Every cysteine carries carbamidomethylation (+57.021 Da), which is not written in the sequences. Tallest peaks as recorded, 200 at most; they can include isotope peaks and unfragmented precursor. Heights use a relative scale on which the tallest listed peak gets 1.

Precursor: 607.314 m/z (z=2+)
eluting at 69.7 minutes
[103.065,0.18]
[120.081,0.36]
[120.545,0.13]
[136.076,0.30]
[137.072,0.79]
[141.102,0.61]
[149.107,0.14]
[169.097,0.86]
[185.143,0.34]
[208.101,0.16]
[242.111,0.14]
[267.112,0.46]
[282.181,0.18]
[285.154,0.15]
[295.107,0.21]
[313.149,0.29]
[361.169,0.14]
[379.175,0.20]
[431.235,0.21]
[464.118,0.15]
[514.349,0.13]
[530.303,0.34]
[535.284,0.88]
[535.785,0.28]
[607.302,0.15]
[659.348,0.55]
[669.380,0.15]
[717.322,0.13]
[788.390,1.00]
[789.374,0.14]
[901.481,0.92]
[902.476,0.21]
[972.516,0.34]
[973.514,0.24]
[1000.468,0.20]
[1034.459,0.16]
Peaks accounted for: 141.102: int. PA-CO | 169.097: int. PA | 242.111: b3 | 282.181: int. PAL | 285.154: a4 | 313.149: b4 | 431.235: y3 | 530.303: y4 | 535.284: y9^2 | 535.785: y9^2 iso1 | 659.348: y5 | 788.390: y6 | 901.481: y7 | 972.516: y8 | 973.514: y8 iso1
Possible peptides: {"GSPALEEVQQR": "very high, 99%"}
Modified residues: none; Monoisotopic mass: 1212.6099 Da; Intensity explained: 59%; Backbone bonds with an ion: 7 of 10; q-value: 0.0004; Source protein: Rubisco LSMT substrate-binding domain-containing protein (LOC112275359, A0A7I4CBQ3); Location: 200-210; Organism: Physcomitrium patens; Order not shown by the fragments: G1-S2, Q9-R11

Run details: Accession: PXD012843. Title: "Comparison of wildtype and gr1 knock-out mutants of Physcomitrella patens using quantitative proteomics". This sample is of Physcomitrium patens origin. Recorded for this sample: material: protonema; treatment: low light; mixed genotypes: wild type background (plastid roGFP2 sensor line) and gr1 knockout. Digestion enzyme: trypsin. Data were collected with HCD fragmentation on Q Exactive.